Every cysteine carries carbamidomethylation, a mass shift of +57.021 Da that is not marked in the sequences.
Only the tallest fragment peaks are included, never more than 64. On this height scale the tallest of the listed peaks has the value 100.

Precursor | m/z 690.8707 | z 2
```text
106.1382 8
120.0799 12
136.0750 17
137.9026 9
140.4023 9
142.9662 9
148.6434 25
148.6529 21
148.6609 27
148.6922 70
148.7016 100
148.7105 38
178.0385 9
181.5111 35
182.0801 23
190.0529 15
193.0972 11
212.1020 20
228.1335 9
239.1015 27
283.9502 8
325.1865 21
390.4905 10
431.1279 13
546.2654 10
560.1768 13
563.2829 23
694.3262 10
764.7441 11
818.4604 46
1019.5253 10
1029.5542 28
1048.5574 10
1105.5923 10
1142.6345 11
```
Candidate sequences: {"FKGQILMPNIGY": 0.99}
Modified residues: none
Formula: C65H101N15O16S
Calculated mass: 1379.7271 Da
Backbone bonds with an ion: 7 of 11
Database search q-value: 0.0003
Source protein: Large ribosomal subunit protein eL32 (RPL32, P62910)
Protein positions: 49-60
Specificity: one end was not made by the enzyme
Residues whose order the peaks leave open: F1-K2, Q4-L6, P8-N9
Ions assigned: immonium F (120.0799), immonium Y (136.0750), y1 (182.0801), y2 (239.1015), int(PNI) (325.1865), y5-17 (546.2654), y5 (563.2829), y6 (694.3262), b7 (818.4604), b9 (1029.5542), y9 (1048.5574), y10 (1105.5923), b10 (1142.6345)

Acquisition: The sample derives from Homo sapiens. Conditions of this sample: strain: HEK293T; material: cells; genotype: overexpression of FLAG-tagged LARS; extract: anti-FLAG affinity purification, in-gel digest of LARS band. Protease for the digest: trypsin. Instrument | Orbitrap Eclipse.